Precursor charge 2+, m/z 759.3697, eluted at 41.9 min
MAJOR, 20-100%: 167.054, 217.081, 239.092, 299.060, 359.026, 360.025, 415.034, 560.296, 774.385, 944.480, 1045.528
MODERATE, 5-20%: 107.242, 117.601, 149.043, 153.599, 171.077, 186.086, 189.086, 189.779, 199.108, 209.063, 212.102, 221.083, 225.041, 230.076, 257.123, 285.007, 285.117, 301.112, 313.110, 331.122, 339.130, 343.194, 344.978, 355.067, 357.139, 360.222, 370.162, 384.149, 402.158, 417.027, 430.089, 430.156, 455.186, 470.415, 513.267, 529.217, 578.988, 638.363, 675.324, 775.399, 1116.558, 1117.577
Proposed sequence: TDGGAATGIVDAENVK [strong]
Modified residues: none | Precursor mass error: -7.9 ppm | Protein match: General secretion pathway protein F (gspF, A0A0K2GC48) | Protein's organism: Nitrospira moscoviensis | Measured neutral mass: 1516.725 Da | Residues whose order the peaks leave open: T1-D2, G8-I9, A12-E13, N14-K16
Annotated peaks: y3 +NVK = 360.22; y5 +AE = 560.30; y6 +D = 675.32; y7 +V = 774.39; y9 +GI = 944.48; y10 +T = 1045.53; b2 +TD = 217.08; b4 +GG = 331.12; b5 +A = 402.16; y3-NH3 = 343.19; b4-H2O = 313.11; b5-H2O = 384.15; b6-H2O = 455.19; a2 = 189.09; internal-GGA = 186.09; internal-DGG = 230.08; internal-GGAA = 257.12; internal-DGGA = 301.11; internal-DAEN = 430.16

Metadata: Species of origin: Nitrospira moscoviensis. The sample: run type: fraction series; strain: M-1; genome: NZ_CP011801.1; material: cells; medium: NOB mineral salts medium with nitrite; setting: membrane bioreactor, steady state; extract: soluble protein fraction, high pH reversed-phase fractionated; fraction: high pH fraction 1. The digesting enzyme was trypsin. Instrument of acquisition: Q Exactive.